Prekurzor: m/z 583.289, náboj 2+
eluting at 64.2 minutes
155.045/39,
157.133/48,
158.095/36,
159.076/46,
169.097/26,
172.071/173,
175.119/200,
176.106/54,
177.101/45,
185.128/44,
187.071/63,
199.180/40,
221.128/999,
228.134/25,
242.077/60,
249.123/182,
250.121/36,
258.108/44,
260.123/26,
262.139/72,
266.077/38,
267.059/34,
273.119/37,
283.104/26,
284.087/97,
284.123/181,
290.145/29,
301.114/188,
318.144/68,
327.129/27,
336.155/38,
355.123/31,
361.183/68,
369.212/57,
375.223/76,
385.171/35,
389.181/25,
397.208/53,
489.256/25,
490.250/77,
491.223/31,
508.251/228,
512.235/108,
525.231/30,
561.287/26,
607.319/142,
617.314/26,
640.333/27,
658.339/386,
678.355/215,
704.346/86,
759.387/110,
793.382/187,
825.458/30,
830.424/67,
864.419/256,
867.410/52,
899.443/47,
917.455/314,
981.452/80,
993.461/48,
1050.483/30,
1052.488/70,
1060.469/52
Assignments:
* 159.076 = int. SA
* 169.097 = int. PA
* 187.071 = int. AD
* 221.128 = a2
* 249.123 = b2
* 260.123 = int. SAT
* 262.139 = y2
* 284.123 = int. PAD
* 318.144 = b3-H2O
* 336.155 = b3
* 375.223 = y3
* 385.171 = int. TPAD
* 389.181 = b4-H2O
* 397.208 = int. PADI
* 490.250 = y4
* 512.235 = int. PADID
* 561.287 = y5
* 640.333 = y6-H2O
* 658.339 = y6
* 759.387 = y7
* 830.424 = y8
* 899.443 = y9-H2O
* 917.455 = y9
Top candidate: TFSATPADIDK
Posterior probability: 99%
PTMs: none; Elemental formula: C51H80N12O19; Calculated monoisotopic mass: 1164.5663 Da; Share of listed intensity explained: 50%; Cleavages seen: 8 of 10; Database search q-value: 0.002; Protein match: Large ribosomal subunit protein uL13 (rplM, Q5LSS5); Organism: Ruegeria pomeroyi; Observed mass: 1164.563 Da; Residues the ladder does not order: T1-F2, D10-K11
Probably co-isolated: NGEADAVFADR [z=2] - b2 172.071, y1 175.119, y2 290.145, b3 301.114, y3 361.183, y4 508.251, y5 607.319, y6 678.355, y7 793.382, y8 864.419, y9 993.461, y10 1050.483

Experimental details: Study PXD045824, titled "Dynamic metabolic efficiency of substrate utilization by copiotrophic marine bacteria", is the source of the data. Species listed for the study: Alteromonas macleodii and Ruegeria pomeroyi DSS-3. The sample: strain: DSS-3; material: cells; medium: acetate. The digesting enzyme was trypsin. Spectra were acquired on Orbitrap Fusion.